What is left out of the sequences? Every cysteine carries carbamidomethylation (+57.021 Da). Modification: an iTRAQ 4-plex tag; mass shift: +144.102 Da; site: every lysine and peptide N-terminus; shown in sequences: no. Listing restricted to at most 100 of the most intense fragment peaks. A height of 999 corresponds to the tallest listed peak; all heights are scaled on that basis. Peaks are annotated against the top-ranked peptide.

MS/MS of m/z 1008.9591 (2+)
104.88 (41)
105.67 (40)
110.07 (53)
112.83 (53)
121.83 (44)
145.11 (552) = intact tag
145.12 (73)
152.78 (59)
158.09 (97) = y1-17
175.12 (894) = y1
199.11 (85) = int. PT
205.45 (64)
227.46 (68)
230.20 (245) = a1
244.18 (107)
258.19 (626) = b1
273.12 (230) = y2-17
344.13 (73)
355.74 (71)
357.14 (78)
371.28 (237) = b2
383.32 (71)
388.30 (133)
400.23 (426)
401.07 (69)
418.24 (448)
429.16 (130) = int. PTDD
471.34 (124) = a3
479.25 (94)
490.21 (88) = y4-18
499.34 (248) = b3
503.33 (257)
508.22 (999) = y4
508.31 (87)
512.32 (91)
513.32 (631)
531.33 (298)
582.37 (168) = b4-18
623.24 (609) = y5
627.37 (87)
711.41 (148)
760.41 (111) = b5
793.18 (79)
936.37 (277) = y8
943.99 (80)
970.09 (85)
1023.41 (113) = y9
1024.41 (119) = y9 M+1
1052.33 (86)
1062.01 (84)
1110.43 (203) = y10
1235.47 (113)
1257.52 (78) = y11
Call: LLQTCFSSPTDDSMDR
Est. probability: 0.99
Mods: only the fixed ones; Calculated mass: 2015.9050 Da; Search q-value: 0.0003; Taxon: Mus musculus

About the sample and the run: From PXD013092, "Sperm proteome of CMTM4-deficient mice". The sample was obtained from Mus musculus. Sample conditions: material: sperm; itraq mix: Cmtm4 knockout and wild type. Digestion protease: trypsin. MS instrument: Q Exactive.